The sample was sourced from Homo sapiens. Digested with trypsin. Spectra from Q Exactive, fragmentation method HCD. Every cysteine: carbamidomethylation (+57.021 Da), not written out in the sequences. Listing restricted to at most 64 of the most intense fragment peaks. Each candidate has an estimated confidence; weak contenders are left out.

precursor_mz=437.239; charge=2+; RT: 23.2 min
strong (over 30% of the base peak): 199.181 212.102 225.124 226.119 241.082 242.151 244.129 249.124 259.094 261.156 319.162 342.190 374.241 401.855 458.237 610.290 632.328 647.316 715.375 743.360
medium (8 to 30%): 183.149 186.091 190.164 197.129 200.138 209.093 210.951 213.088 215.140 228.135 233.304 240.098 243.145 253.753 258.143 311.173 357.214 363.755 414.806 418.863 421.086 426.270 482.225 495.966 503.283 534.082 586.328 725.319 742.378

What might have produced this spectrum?
LQEELNK
Match probability: 0.95

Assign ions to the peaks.
225.124: b(2)-NH3+
242.151: b(2)+
243.145: y(2)-H2O+
244.129: y(2)-NH3+
261.156: y(2)+
357.214: y(3)-NH3+
374.241: y(3)+
482.225: b(4)-H2O+
503.283: y(4)+
632.328: y(5)+
742.378: y(6)-H2O+
743.360: y(6)-NH3+

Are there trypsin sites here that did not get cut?
Missed sites: 0.

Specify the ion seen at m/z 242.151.
m/z 242.151 = b(2)+; the first 2 residues (LQ), charge 1+.